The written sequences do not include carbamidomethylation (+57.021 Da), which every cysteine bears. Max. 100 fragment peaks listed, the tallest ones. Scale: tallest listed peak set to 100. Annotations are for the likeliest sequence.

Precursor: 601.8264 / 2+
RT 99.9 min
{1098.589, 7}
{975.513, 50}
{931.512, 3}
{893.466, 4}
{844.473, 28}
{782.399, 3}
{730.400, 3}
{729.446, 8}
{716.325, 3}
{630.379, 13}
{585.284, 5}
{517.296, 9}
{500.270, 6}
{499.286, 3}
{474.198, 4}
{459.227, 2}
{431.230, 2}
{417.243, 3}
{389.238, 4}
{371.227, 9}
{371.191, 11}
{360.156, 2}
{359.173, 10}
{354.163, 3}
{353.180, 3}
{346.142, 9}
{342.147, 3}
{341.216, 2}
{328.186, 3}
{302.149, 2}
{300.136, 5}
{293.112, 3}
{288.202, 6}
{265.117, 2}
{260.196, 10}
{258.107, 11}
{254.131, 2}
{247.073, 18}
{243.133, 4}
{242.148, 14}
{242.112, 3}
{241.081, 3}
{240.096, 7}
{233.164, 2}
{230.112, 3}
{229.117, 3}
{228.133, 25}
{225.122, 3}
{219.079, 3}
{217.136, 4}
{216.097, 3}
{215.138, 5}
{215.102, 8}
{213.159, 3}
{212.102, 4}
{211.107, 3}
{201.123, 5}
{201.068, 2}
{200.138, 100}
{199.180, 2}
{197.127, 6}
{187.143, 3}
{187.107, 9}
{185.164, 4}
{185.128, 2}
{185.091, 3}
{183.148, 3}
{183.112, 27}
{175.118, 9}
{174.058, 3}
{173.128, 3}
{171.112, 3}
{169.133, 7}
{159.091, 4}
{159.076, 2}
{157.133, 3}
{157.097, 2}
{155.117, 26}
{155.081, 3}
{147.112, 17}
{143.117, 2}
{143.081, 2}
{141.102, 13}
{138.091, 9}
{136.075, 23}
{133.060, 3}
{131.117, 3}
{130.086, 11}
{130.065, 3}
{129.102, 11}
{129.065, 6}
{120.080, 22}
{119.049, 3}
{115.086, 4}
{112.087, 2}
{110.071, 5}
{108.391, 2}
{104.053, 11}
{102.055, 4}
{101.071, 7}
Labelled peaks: y1 +K (147.112) | y2 +I (260.196) | y3 +E (389.238) | y4 +Q (517.296) | y5 +I (630.379) | y6 +V (729.446) | y7 +D (844.473) | y8 +M (975.513) | b2 +NL (228.133) | b3 +M (359.173) | b4 +D (474.198) | y1-18 (129.102) | y1-17 (130.086) | y3-18 (371.227) | y4-18 (499.286) | y4-17 (500.270) | b2-17 (211.107) | b3-17 (342.147) | a2 (200.138) | internal-VI-28 (185.164) | internal-DV-28 (187.107) | internal-VI (213.159) | internal-DV (215.102) | internal-EI-28 (215.138) | internal-MD-28 (219.079) | internal-EI-18 (225.122) | internal-QE-28 (230.112) | internal-QE-18 (240.096) | internal-IQ (242.148) | internal-EI (243.133) | internal-MD (247.073) | internal-QE (258.107) | internal-DVI (328.186) | internal-VIQ (341.216) | internal-MDV (346.142) | internal-IQE-18 (353.180) | internal-LMD (360.156) | internal-IQE (371.191) | internal-LMDV (459.227) | Q immonium (101.071) | E immonium (102.055) | M immonium (104.053)
First choice: NLMDVIQEIK
ID confidence: near certain
Next best: nothing close
Modified residues: none; Mass error: +0.5 ppm; Backbone bonds with an ion: 8 of 9; Observed mass: 1201.638 Da; Residues the ladder does not order: N1-L2

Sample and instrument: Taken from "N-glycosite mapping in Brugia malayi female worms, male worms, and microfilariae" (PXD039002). The sample was sourced from Brugia malayi. Sample conditions: material: microfilariae; time: microfilariae; treatment: PNGase F deglycosylation in 18O water; extract: total tryptic peptides (no enrichment). Proteolysis: trypsin. Setup: Q Exactive, HCD.